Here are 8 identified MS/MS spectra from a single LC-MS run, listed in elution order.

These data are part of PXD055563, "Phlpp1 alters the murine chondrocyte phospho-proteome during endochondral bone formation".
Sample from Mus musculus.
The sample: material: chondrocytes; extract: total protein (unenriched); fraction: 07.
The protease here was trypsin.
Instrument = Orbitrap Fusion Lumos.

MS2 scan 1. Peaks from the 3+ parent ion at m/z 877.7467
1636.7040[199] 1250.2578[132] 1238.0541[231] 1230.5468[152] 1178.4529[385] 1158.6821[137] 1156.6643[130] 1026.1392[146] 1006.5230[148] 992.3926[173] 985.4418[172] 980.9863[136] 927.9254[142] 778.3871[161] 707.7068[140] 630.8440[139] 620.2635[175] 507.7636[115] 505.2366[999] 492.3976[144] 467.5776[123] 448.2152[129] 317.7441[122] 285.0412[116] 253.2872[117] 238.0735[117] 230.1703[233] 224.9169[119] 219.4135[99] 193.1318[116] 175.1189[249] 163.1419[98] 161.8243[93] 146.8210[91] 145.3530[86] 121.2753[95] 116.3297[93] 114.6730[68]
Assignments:
175.1189	y1 +R
448.2152	y4 +SGE
505.2366	y5 +G
620.2635	y6 +N(+0.98)
992.3926	y9 +DQE
1178.4529	y11 +AD
778.3871	b4
First choice: (+304.21)-QTEDK(+304.21)QDADDQEN(+0.98)GSGER
Posterior probability: 0.90
Other possibilities: none in contention
Modified residues: a TMTpro tag on the N-terminus, a TMTpro tag on K5 and deamidation on N13; Molecular formula: C92[13C]14H169N27[15N]4O46; Species: Mus musculus; Neutral mass: 2630.218 Da

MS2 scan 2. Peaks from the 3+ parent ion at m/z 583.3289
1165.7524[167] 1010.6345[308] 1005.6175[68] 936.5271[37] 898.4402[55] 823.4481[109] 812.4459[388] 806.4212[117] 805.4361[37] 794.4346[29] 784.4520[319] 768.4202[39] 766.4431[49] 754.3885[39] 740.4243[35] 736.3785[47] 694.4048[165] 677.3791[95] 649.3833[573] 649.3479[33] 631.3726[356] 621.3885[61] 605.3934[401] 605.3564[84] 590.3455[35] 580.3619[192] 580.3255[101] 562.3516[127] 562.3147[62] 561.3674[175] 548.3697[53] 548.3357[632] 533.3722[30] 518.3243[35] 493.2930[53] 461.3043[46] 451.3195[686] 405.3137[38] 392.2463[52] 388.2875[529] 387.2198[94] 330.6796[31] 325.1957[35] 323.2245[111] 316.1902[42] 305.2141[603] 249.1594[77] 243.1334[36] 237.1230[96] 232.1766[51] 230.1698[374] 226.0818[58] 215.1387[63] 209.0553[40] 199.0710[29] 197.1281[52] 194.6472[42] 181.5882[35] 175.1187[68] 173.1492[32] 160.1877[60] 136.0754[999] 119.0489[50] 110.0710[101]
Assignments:
451.3195	y1 +K(+304.21)
580.3619	y2 +E
694.4048	y3 +N
823.4481	y4 +E
936.5271	y5 +L
548.3357	b2 +K(+304.21)D
649.3833	b3 +T
325.1957	b3^2
812.4459	b4 +Y
562.3516	y2-H2O
677.3791	y3-NH3
805.4361	y4-H2O
806.4212	y4-NH3
631.3726	b3-H2O
316.1902	b3-H2O^2
794.4346	b4-H2O
405.3137	a1
621.3885	a3
784.4520	a4
215.1387	int. LE-CO
243.1334	int. LE
136.0754	immonium Y
305.2141	cleaved tag
First choice: K(+304.21)DTYLENEK(+304.21)
Posterior probability: 0.95
Other possibilities: none in contention
Modified residues: a TMTpro tag on K1 and a TMTpro tag on K9; Molecular formula: C65[13C]14H128N14[15N]4O25; Species: Mus musculus; Neutral mass: 1746.965 Da

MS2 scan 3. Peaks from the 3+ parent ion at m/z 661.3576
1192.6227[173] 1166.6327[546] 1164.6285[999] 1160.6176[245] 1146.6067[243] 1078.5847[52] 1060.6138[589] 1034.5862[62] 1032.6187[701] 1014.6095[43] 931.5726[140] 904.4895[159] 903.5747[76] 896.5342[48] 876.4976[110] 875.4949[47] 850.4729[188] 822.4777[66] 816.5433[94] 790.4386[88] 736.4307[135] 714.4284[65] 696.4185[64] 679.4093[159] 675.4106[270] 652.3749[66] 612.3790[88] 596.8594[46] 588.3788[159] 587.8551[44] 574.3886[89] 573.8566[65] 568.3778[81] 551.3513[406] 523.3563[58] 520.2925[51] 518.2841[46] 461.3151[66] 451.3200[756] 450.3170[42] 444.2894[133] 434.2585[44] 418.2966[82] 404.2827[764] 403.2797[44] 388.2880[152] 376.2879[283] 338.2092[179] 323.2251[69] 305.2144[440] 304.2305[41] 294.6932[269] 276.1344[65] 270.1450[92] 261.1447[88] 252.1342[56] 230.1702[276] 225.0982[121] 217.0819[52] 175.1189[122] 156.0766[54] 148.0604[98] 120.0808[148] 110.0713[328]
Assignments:
451.3200	y1 +K(+304.21)
588.3788	y2 +H
294.6932	y2^2
675.4106	y3 +S
338.2092	y3^2
790.4386	y4 +N(+0.98)
404.2827	b1 +(+304.21)-V
551.3513	b2 +F
679.4093	b3 +Q
736.4307	b4 +G
850.4729	b5 +N
1078.5847	b7 +LD
1192.6227	b8 +N
376.2879	a1
523.3563	a2
822.4777	a5
1164.6285	a8
225.0982	int. SH
276.1344	int. FQ
110.0713	immonium H
120.0808	immonium F
305.2144	cleaved tag
First choice: (+304.21)-VFQGNLDNN(+0.98)SHK(+304.21)
Posterior probability: 0.98
Other possibilities: none in contention
Modified residues: a TMTpro tag on the N-terminus, deamidation on N9 and a TMTpro tag on K12; Molecular formula: C74[13C]14H138N20[15N]4O27; Species: Mus musculus; Neutral mass: 1981.051 Da

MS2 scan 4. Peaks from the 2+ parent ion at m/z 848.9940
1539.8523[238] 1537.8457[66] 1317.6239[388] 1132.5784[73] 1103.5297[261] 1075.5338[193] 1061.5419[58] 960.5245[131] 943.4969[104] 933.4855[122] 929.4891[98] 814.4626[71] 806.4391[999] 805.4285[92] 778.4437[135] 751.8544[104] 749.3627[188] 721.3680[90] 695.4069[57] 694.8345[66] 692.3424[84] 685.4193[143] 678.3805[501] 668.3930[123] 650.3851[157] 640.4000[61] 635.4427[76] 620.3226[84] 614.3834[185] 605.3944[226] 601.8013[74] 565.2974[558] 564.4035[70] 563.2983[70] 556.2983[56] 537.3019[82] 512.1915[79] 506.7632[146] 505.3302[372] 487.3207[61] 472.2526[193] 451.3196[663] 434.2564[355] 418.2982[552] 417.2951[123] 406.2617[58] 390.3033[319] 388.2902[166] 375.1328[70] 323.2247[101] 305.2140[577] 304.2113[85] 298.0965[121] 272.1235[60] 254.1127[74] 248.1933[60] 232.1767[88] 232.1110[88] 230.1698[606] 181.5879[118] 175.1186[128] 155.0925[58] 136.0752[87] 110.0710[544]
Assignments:
451.3196	y1 +K(+304.21)
564.4035	y2 +L
635.4427	y3 +A
434.2564	b1 +(+304.21)-E
563.2983	b2 +E
692.3424	b3 +E
805.4285	b4 +L
933.4855	b5 +Q
1061.5419	b6 +Q
1132.5784	b7 +A
406.2617	a1
305.2140	cleaved tag
806.4391	b4 iso1
First choice: (+304.21)-EEELQQALK(+304.21) selected as M+1
Posterior probability: 0.90
Other possibilities: none in contention
Modified residues: a TMTpro tag on the N-terminus and a TMTpro tag on K9; Molecular formula: C62[13C]14H128N14[15N]4O24; Species: Mus musculus; Neutral mass: 1695.973 Da (M+1 peak)

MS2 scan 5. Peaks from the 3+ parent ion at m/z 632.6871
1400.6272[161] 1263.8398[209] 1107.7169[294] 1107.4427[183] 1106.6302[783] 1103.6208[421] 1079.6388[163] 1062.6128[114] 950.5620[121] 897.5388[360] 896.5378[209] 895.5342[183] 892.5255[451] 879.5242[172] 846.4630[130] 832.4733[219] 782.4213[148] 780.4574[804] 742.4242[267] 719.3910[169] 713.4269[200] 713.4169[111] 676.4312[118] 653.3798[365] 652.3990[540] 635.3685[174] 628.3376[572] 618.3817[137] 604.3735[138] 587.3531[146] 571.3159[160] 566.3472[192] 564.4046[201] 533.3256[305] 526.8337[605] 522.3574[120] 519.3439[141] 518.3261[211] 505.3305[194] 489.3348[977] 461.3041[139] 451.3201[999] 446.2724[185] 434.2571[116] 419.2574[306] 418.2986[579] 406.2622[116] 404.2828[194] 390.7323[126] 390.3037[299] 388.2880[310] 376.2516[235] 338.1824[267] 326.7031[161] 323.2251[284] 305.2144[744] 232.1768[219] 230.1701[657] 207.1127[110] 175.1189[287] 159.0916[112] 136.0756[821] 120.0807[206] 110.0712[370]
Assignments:
451.3201	y1 +K(+304.21)
566.3472	y2 +D
653.3798	y3 +S
782.4213	y4 +E
376.2516	b1 +(+304.21)-A
489.3348	b2 +L
652.3990	b3 +Y
780.4574	b4 +Q
879.5242	b5 +V
950.5620	b6 +A
635.3685	y3-H2O
136.0756	immonium Y
305.2144	cleaved tag
First choice: (+304.21)-ALYQVAYESDK(+304.21) selected as M+1
Posterior probability: 0.99
Other possibilities: none in contention
Modified residues: a TMTpro tag on the N-terminus and a TMTpro tag on K11; Molecular formula: C74[13C]14H137N15[15N]4O26; Species: Mus musculus; Neutral mass: 1895.039 Da (M+1 peak)

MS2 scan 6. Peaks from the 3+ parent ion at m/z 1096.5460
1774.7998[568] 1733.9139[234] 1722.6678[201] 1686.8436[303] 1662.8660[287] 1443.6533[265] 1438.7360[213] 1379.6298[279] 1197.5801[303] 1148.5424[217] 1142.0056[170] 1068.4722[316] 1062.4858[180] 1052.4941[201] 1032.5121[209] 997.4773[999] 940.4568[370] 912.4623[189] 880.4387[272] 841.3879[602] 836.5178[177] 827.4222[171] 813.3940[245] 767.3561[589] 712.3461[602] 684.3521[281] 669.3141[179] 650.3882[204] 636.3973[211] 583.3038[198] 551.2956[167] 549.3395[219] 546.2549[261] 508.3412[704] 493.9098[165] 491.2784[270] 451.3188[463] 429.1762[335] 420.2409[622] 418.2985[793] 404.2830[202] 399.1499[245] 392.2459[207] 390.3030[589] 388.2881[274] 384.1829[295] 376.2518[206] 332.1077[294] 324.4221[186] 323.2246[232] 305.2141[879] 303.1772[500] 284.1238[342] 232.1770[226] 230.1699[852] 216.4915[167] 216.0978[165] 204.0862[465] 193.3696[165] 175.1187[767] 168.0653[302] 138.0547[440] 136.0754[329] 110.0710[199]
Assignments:
451.3188	y1 +K(+304.21)
508.3412	y2 +G
636.3973	y3 +Q
836.5178	y5 +SL
376.2518	b1 +(+304.21)-A
491.2784	b2 +D
767.3561	b4 +EM(+15.99)
880.4387	b5 +L
1032.5121	b7-CH4SO
1379.6298	b10-H2O
305.2141	cleaved tag
First choice: (+304.21)-ADEM(+15.99)LSEDVSVEPEGDQGLESLQGK(+304.21) selected as M+1
Posterior probability: 0.90
Other possibilities: none in contention
Modified residues: a TMTpro tag on the N-terminus, oxidation on M4 and a TMTpro tag on K25; Molecular formula: C125[13C]14H226N30[15N]4O54S; Species: Mus musculus; Neutral mass: 3286.616 Da (M+1 peak)

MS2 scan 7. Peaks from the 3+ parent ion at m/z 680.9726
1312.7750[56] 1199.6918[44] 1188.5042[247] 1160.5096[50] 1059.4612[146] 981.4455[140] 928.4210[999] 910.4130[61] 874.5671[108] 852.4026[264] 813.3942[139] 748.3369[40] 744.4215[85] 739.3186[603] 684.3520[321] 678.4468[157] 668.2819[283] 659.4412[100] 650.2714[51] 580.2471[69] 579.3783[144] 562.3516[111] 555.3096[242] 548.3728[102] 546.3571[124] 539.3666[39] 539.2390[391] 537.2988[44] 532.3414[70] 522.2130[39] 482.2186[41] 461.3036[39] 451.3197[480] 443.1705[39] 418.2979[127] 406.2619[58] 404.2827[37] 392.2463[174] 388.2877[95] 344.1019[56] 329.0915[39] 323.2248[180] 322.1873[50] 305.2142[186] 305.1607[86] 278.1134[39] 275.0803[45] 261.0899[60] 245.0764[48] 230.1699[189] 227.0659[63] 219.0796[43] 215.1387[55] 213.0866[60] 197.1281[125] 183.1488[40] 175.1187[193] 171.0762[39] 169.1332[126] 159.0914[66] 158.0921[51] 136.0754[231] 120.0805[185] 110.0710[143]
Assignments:
175.1187	y1 +R
322.1873	y2 +F
482.2186	y3 +C(+57.02)
539.2390	y4 +G
668.2819	y5 +E
739.3186	y6 +A
852.4026	y7 +I
981.4455	y8 +E
392.2463	b1 +(+304.21)-S
555.3096	b2 +Y
684.3520	b3 +E
813.3942	b4 +E
928.4210	b5 +D
1059.4612	b6 +M
1188.5042	b7 +E
158.0921	y1-NH3
305.1607	y2-NH3
522.2130	y4-NH3
650.2714	y5-H2O
537.2988	b2-H2O
910.4130	b5-H2O
1160.5096	a7
227.0659	int. ED-H2O
245.0764	int. ED
261.0899	int. ME
120.0805	immonium F
136.0754	immonium Y
305.2142	cleaved tag
First choice: (+304.21)-SYEEDMEIAEGC(+57.02)FR selected as M+1
Posterior probability: 0.99
Other possibilities: none in contention
Modified residues: a TMTpro tag on the N-terminus and carbamidomethylation on C12; Molecular formula: C80[13C]7H131N19[15N]2O31S2; Species: Mus musculus; Neutral mass: 2039.896 Da (M+1 peak)

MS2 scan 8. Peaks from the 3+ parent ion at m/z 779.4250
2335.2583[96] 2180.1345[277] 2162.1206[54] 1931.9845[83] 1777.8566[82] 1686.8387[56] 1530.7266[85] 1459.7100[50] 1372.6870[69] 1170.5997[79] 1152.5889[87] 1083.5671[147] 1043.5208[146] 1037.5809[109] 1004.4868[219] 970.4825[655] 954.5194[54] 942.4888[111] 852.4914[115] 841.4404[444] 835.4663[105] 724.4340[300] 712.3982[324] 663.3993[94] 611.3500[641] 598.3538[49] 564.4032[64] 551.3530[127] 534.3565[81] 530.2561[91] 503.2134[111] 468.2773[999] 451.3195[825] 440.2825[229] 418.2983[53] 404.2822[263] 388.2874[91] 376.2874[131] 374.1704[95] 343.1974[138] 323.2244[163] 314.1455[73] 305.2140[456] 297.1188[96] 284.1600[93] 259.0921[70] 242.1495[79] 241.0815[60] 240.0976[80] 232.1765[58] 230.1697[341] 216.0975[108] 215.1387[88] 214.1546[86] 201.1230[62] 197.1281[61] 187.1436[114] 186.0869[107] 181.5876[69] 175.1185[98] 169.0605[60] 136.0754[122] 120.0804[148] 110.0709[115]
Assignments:
451.3195	y1 +K(+304.21)
564.4032	y2 +I
1037.5809	y6
1372.6870	y9 +PD(+21.98)T
1459.7100	y10 +S
1686.8387	y13 +GGL
404.2822	b1 +(+304.21)-V
551.3530	b2 +F
376.2874	a1
120.0804	immonium F
305.2140	cleaved tag
First choice: (+304.21)-VFVGGLSPDTSEEQIK(+304.21) with a sodium ion in place of a proton (+21.982 Da); the site is not settled
Posterior probability: 0.90
Other possibilities: none in contention
Species: Mus musculus; Neutral mass: 2335.253 Da